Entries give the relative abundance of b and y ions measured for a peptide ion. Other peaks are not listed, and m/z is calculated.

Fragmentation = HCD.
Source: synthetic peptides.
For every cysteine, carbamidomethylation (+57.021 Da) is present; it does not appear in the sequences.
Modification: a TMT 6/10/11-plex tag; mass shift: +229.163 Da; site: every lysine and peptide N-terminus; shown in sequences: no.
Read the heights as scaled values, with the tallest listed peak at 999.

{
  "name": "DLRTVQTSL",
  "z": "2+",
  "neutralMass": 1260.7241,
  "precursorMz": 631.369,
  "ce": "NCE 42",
  "productMz": [132.102, 219.134, 320.182, 345.197, 358.219, 407.753, 448.240, 458.281, 459.274, 471.782, 522.306, 565.822, 614.382, 715.430, 804.457, 814.498, 917.541, 942.557, 1043.605],
  "rel_int": [240, 440, 50, 849, 210, 160, 30, 430, 30, 390, 150, 210, 60, 50, 390, 120, 999, 60, 20],
  "annotation": ["y1", "y2", "y3", "b1", "b4++", "b5++", "y4", "b2", "y8++", "b6++", "b7++", "b8++", "b3", "b4", "y7", "b5", "y8", "b6", "b7"]
}

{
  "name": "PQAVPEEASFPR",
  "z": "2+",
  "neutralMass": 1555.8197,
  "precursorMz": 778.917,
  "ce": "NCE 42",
  "productMz": [175.119, 272.172, 327.223, 419.240, 455.282, 506.272, 526.319, 577.309, 625.387, 706.352, 835.394, 851.482, 932.447, 980.525, 1031.516, 1051.562, 1102.553, 1138.594, 1230.611],
  "rel_int": [270, 470, 30, 130, 709, 90, 999, 330, 799, 170, 10, 70, 270, 60, 60, 30, 70, 30, 20],
  "annotation": ["y1", "y2", "b1", "y3", "b2", "y4", "b3", "y5", "b4", "y6", "y7", "b6", "y8", "b7", "y9", "b8", "y10", "b9", "y11"]
}

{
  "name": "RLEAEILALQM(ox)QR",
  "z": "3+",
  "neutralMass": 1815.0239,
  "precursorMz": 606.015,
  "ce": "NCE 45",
  "productMz": [175.119, 193.639, 250.181, 303.178, 314.703, 350.221, 386.271, 414.742, 450.213, 471.285, 499.355, 527.827, 563.345, 578.271, 619.887, 628.398, 691.356, 762.393, 828.478, 875.477, 941.562, 1054.646, 1125.683, 1238.767],
  "rel_int": [280, 90, 20, 130, 280, 100, 60, 999, 10, 340, 20, 360, 240, 30, 20, 120, 30, 30, 609, 10, 200, 90, 120, 20],
  "annotation": ["y1", "b1++", "b2++", "y2", "b3++", "b4++", "b1", "b5++", "y3", "b6++", "b2", "b7++", "b8++", "y4", "b9++", "b3", "y5", "y6", "b5", "y7", "b6", "b7", "b8", "b9"]
}

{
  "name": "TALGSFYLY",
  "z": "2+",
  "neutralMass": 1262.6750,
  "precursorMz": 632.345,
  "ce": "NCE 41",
  "productMz": [182.081, 295.165, 331.218, 402.255, 515.339, 572.361, 659.393, 806.461, 969.524],
  "rel_int": [110, 40, 100, 220, 210, 320, 999, 529, 100],
  "annotation": ["y1", "y2", "b1", "b2", "b3", "b4", "b5", "b6", "b7"]
}

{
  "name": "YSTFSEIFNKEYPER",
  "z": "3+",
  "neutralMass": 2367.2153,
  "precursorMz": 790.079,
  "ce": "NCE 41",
  "productMz": [175.119, 393.234, 401.214, 480.266, 564.278, 581.313, 582.814, 656.348, 693.320, 712.890, 728.382, 815.414, 820.928, 838.458, 894.462, 902.980, 944.456, 944.986, 984.511, 988.502, 1050.578, 1057.540, 1164.621, 1204.609, 1311.689, 1318.652, 1424.774, 1640.848],
  "rel_int": [999, 460, 450, 330, 739, 400, 110, 110, 130, 150, 320, 340, 50, 130, 170, 340, 799, 100, 50, 210, 100, 320, 130, 60, 220, 110, 110, 140],
  "annotation": ["y1", "b1", "y3", "b2", "y4", "b3", "y7++", "y8++", "y5", "y9++", "b4", "b5", "y11++", "b10++", "y12++", "b11++", "b6", "y13++", "b12++", "y14++", "y6", "b7", "y7", "b8", "y8", "b9", "y9", "y11"]
}